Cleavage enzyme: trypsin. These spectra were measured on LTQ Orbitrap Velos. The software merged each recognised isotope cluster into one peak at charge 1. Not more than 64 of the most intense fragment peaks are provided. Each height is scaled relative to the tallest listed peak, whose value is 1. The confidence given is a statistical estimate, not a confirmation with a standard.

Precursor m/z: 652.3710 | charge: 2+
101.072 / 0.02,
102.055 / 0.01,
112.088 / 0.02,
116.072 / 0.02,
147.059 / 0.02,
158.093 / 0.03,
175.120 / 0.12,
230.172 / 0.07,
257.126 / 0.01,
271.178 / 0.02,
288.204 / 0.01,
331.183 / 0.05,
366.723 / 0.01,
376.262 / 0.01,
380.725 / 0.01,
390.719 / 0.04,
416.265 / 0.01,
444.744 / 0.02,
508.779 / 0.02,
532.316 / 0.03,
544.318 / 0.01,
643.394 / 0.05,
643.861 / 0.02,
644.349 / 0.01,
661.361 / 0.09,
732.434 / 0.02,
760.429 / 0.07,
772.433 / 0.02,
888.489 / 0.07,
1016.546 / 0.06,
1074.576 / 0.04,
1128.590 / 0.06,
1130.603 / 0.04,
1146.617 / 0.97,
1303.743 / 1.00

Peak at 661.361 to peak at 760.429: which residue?
Here the gap is 99.068, a match for valine (V) with its residue mass of 99.068.

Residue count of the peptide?
The peptide has 8 residues.

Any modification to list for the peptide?
Yes. To be listed: propionamide on C1 and a TMT 6/10/11-plex tag on K2.

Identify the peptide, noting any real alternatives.
1. C(pam)K(tmt)EVQQIR, confident, 99%

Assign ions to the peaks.
1303.743 = precursor, 175.120 = y1, 661.361 = b3, 760.429 = b4, 230.172 = intact tag, 888.489 = b5, 1016.546 = b6, 643.394 = y5, 158.093 = y1-NH3, 532.316 = b2, 643.861 = precursor-NH3 2+, 147.059 = a1, 271.178 = y2-NH3, 772.433 = y6, 101.072 = immonium Q, 444.744 = b5 2+, 508.779 = b6 2+, 112.088 = immonium R-NH3, 732.434 = a4, 288.204 = y2, 544.318 = y4, 416.265 = y3, 102.055 = immonium E